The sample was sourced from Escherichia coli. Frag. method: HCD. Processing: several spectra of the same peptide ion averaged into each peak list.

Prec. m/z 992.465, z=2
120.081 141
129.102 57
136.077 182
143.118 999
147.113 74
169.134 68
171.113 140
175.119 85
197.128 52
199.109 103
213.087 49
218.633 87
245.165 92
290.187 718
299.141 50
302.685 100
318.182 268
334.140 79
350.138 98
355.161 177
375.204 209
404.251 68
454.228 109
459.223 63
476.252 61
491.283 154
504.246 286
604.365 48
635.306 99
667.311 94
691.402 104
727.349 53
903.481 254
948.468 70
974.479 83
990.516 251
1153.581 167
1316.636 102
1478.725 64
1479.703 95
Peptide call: [+58.0055]-LFGEYYYSPDSLSSGIK
P(correct): 0.99
PTMs: carboxymethylation on the N-terminus
Chemical formula: C92H130N18O31
Calculated monoisotopic mass: 1982.9149 Da
Explained intensity: 31%
Cleavages seen: 10 of 16
Interpreted peaks:
147.113  y1
404.251  y4
491.283  y5
604.365  y6
691.402  y7
903.481  y9
990.516  y10
1153.581  y11
1316.636  y12
1479.703  y13
129.102  y1-H2O
334.140  int. FGE
350.138  int. GEY
120.081  imm F
136.077  imm Y